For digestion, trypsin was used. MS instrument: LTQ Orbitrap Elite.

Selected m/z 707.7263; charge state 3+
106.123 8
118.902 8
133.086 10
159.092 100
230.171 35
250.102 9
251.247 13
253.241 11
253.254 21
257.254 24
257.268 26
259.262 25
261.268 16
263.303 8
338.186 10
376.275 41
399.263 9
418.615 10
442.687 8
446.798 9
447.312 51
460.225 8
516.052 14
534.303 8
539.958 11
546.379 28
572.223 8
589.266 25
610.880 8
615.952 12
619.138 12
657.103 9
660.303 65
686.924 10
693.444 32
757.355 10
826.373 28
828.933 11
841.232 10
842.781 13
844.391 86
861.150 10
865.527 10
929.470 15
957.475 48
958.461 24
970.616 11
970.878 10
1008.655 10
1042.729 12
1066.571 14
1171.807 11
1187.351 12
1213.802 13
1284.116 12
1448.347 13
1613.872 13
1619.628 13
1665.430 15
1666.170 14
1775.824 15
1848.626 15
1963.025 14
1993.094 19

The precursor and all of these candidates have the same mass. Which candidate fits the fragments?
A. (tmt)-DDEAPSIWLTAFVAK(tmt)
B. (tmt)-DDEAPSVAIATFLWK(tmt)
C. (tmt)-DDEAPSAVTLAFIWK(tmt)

Best fit: A

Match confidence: firm
Fragment assignments:
immonium W 159.092
whole tag 230.171
y1 376.275
y2 447.312
b2 460.225
y3 546.379
b3 589.266
b4 660.303
y4 693.444
b5 757.355
b6-18 826.373
b6 844.391
y6 865.527
b7 957.475